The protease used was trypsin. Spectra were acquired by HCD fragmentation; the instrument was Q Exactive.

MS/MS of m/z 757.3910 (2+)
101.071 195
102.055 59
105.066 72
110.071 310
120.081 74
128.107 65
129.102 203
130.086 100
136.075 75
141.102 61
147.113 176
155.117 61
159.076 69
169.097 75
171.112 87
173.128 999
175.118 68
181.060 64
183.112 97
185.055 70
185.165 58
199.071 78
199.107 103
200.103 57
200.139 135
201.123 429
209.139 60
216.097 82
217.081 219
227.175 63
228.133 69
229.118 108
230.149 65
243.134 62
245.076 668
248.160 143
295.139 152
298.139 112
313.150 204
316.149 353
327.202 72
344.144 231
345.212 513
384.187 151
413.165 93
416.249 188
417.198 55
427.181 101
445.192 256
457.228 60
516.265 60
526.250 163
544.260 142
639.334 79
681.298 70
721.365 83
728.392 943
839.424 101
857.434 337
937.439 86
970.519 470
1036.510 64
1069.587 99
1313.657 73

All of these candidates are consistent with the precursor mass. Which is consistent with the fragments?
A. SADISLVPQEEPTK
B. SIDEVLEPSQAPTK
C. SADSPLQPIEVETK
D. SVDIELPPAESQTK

Best fit: B
Ion matches (b and y): 4 for A, 13 for B, 3 for C and 5 for D.

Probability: 99%
Explained peaks: Imm-Q 101.07 | Imm-E 102.06 | y1-H2O 129.10 | y1-NH3 130.09 | int AP-CO 141.10 | y1 147.11 | int AP 169.10 | int PT-CO 171.11 | a2 173.13 | b2-H2O 183.11 | int PT 199.11 | int QA 200.10 | b2 201.12 | int SQ 216.10 | int DE-CO 217.08 | int ID 229.12 | y2-H2O 230.15 | int LE 243.13 | int DE 245.08 | y2 248.16 | int PSQ-H2O 295.14 | b3-H2O 298.14 | int PSQ 313.15 | b3 316.15 | y3-H2O 327.20 | int DEV 344.14 | y3 345.21 | int PSQA 384.19 | y4 416.25 | a4 417.20 | b4-H2O 427.18 | b4 445.19 | int IDEV 457.23 | a5 516.27 | b5-H2O 526.25 | b5 544.26 | b6-H2O 639.33 | y7 728.39 | y8-H2O 839.42 | y8 857.43 | y9 970.52 | y10 1069.59 | y12 1313.66